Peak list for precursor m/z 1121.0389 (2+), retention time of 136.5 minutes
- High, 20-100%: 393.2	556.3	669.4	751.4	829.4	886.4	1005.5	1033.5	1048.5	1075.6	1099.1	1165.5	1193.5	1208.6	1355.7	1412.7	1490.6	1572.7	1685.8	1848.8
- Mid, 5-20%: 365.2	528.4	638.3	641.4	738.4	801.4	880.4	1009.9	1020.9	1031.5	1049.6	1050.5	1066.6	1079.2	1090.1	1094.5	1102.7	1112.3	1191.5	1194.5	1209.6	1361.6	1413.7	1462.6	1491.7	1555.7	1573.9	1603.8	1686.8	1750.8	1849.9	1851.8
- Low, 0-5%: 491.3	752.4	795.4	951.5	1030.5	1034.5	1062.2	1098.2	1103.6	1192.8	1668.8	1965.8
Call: (tmt)-YYLC(cam)GFC(cam)PAELFTNTR, 0.99
Modified residues: a TMT 6/10/11-plex tag on the N-terminus, carbamidomethylation on C4 and carbamidomethylation on C7; Calculated mass: 2240.0597 Da; Precursor error: +1.6 ppm; Bond coverage: 14 of 15; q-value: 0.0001; Source protein: Luc7-like protein 3 (LUC7L3, O95232); Species: Homo sapiens; Precursor neutral mass: 2240.063 Da
Explained peaks:
1048.5 y(9)
1572.7 y(13)
1412.7 y(12)
1193.5 b(7)
1208.6 y(10)
1033.5 b(6)
556.3 b(2)
751.4 y(6)
669.4 b(3)
1685.8 y(14)
1490.6 b(10)
829.4 b(4)
1848.8 y(15)
886.4 b(5)
393.2 b(1)
1005.5 a(6)
1355.7 y(11)
1165.5 a(7)
1603.8 b(11)
1112.3 p-H2O++
801.4 a(4)
1361.6 b(9)
641.4 a(3)
528.4 a(2)
880.4 y(7)
1750.8 b(12)
1413.7 y(12) iso1
1049.6 y(9) iso1
1573.9 y(13) iso1
638.3 y(5)
1849.9 y(15) iso1
1555.7 y(13)-NH3
365.2 a(1)
1194.5 b(7) iso1
1851.8 b(13)
1209.6 y(10) iso1
1031.5 y(9)-NH3
1191.5 y(10)-NH3
1462.6 a(10)
1686.8 y(14) iso1
1491.7 b(10) iso1
1030.5 y(9)-H2O
491.3 y(4)
951.5 y(8)
1965.8 b(14)
752.4 y(6) iso1
1668.8 y(14)-NH3
1034.5 b(6) iso1

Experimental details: Biological source: Homo sapiens. Sample details: fraction: 5. Digest: trypsin. MS2 spectra: CID, acquired on Orbitrap Fusion Lumos. Expect fragment mass errors of up to 0.5 m/z.